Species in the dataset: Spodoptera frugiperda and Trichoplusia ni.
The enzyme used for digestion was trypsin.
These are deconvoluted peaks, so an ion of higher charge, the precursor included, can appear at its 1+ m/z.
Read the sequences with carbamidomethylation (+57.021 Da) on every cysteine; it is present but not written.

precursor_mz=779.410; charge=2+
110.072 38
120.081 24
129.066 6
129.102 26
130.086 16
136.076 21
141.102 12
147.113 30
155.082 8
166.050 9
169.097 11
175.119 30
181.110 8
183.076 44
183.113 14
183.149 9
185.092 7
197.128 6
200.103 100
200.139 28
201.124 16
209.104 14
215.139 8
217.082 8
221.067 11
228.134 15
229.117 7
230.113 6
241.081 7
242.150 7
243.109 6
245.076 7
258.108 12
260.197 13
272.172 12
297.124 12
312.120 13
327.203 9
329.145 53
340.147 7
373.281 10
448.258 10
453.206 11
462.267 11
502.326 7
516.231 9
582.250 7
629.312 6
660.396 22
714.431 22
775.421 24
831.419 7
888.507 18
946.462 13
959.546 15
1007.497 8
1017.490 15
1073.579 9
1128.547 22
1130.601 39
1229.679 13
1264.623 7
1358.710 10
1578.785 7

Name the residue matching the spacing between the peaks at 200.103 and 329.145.
Taking the difference yields 129.042, in agreement with glutamate (E), residue mass 129.043.

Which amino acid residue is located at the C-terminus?
Lysine, i.e. K.

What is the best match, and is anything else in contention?
AQEVGNALDSAELLK
Confidence: very strong

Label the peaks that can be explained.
{"200.103": "b2", "329.145": "b3", "183.076": "b2-NH3", "1130.601": "y11", "147.113": "y1", "129.102": "y1-H2O", "775.421": "y7", "660.396": "y6", "888.507": "y8", "130.086": "y1-NH3", "201.124": "internal EV-CO", "959.546": "y9", "260.197": "y2", "312.120": "b3-NH3", "1229.679": "y12", "258.108": "internal QE", "373.281": "y3", "1358.710": "y13", "1073.579": "y10", "502.326": "y4", "229.117": "internal EV", "582.250": "b6-NH3", "243.109": "internal GNA", "230.113": "internal QE-CO"}

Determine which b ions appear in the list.
b2 and b3.

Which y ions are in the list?
y1, y2, y3, y4, y6, y7, y8, y9, y10, y11, y12 and y13.

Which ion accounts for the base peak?
m/z 200.103 is due to b2, that is, the first 2 residues (AQ), charge 1+.